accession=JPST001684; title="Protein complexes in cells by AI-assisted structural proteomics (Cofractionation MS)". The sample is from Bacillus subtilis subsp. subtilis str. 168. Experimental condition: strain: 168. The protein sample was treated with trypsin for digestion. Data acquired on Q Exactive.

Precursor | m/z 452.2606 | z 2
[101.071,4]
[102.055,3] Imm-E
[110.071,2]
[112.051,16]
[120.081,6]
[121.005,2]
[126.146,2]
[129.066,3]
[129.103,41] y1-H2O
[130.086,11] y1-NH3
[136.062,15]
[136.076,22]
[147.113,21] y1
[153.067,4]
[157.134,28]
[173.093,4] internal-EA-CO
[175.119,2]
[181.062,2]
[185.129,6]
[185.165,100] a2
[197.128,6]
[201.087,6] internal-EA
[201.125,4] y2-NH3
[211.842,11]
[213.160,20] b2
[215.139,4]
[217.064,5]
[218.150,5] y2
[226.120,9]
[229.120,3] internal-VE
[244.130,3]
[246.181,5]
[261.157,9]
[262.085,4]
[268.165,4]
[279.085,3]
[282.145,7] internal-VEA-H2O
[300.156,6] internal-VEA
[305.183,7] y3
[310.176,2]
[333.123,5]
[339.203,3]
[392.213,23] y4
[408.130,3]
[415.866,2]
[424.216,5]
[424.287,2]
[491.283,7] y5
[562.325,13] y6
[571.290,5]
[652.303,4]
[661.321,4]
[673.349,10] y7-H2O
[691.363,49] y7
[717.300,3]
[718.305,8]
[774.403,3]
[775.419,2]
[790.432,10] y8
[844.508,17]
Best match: LVEAVSSAK, confident
Modified residues: none; Elemental formula: C39H70N10O14; Precursor mass error: -0.7 ppm; Intensity explained: 59%; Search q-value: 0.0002; Source protein: Acetolactate synthase large subunit (ilvB, P37251); Residues: 210-218; Organism: Bacillus subtilis; Measured neutral mass: 902.507 Da; Order not fixed by the main ion series: none